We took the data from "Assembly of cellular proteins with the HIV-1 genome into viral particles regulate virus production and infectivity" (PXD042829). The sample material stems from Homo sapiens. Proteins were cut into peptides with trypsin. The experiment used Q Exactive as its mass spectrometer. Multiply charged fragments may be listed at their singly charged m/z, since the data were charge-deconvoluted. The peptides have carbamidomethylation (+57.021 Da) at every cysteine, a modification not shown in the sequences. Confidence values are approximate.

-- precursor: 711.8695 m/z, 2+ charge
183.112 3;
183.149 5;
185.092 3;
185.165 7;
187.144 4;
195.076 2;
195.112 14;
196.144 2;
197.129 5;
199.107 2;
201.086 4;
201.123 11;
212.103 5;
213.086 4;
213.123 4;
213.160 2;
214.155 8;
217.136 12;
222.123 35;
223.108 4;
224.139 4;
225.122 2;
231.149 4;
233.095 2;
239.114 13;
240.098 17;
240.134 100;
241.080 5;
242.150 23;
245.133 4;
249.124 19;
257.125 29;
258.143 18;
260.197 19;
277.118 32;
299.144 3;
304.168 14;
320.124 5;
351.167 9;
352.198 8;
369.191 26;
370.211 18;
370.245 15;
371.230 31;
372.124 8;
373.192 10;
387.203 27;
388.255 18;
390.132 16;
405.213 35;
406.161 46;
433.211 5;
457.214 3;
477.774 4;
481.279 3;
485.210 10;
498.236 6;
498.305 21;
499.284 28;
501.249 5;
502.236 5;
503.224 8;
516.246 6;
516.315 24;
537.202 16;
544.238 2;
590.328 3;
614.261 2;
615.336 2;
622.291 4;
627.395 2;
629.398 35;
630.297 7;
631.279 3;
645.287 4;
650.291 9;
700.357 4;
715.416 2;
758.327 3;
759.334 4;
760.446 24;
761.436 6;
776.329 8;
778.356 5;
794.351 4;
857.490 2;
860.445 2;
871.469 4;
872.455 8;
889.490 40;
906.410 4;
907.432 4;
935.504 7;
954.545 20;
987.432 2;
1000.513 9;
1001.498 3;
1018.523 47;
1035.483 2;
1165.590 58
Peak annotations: y2 = 260.197 | y3 = 388.255 | y4 = 516.315 | y5 = 629.398 | y6 = 760.446 | y7 = 889.490 | y8 = 1018.523 | y9 = 1165.590 | b2 = 258.143 | b3 = 405.213 | b6 = 794.351 | b7 = 907.432 | b8 = 1035.483 | y3-H2O = 370.245 | y3-NH3 = 371.230 | y4-H2O = 498.305 | y4-NH3 = 499.284 | y7-H2O = 871.469 | y7-NH3 = 872.455 | y8-H2O = 1000.513 | y8-NH3 = 1001.498 | y8-NH3^2+ = 501.249 | b2-H2O = 240.134 | b3-H2O = 387.203 | b4-H2O = 516.246 | b5-H2O = 645.287 | b6-H2O = 776.329 | b10-NH3^2+ = 630.297 | int(IQ-CO) = 214.155 | int(MI-CO) = 217.136 | int(IQ) = 242.150 | int(MI) = 245.133 | int(FE-CO) = 249.124 | int(QQ) = 257.125 | int(FE) = 277.118 | int(IQQ) = 370.211 | int(EEM-H2O) = 372.124 | int(MIQ) = 373.192 | int(EEM) = 390.132 | int(FEE) = 406.161 | int(EMIQ) = 502.236 | int(FEEM) = 537.202
Best candidate: EKFEEMIQQIK
P(correct): 99%
Other possibilities: none
Formula: C63H103N15O20S | Theoretical neutral mass: 1421.7225 Da | Mass error: +1.4 ppm | Share of listed intensity explained: 70% | From protein: T-complex protein 1 subunit epsilon (CCT5, P48643) | Position in protein: 283-293 | Precursor neutral mass: 1421.724 Da